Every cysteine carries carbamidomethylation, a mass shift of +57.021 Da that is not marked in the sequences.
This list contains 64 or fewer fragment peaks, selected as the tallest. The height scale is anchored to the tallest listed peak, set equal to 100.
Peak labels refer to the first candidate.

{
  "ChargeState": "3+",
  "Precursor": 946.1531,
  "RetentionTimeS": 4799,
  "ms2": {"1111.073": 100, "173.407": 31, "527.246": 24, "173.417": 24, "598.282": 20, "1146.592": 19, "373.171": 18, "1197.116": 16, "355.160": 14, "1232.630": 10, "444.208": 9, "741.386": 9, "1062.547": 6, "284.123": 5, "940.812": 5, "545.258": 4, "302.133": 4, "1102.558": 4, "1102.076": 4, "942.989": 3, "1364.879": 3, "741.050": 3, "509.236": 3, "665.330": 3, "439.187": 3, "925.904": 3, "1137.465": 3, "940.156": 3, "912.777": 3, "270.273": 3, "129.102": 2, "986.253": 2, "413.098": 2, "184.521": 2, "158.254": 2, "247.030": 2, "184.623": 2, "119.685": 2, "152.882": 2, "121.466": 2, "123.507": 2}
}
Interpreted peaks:
  942.989 y19(2+)
  1062.547 y22(2+) +PAA
  1111.073 y23(2+) +P
  1146.592 y24(2+) +A
  1197.116 y25(2+) +T
  1232.630 y26(2+) +A
  302.133 b3 +[Acetyl]-SAT
  373.171 b4 +A
  444.208 b5 +A
  545.258 b6 +T
  1102.076 y23-H2O(2+)
  284.123 b3-H2O
  355.160 b4-H2O
  527.246 b6-H2O
  598.282 b7-H2O
  1102.558 b13-H2O
Possible identities:
1. [Acetyl]-SATAATAPPAAPAGEGGPPAPPPNLTSNRR (60%)

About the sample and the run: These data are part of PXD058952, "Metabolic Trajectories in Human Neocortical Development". The material is from Homo sapiens. Enzymatic digestion was performed using trypsin. Which instrument and fragmentation? Orbitrap Fusion and HCD.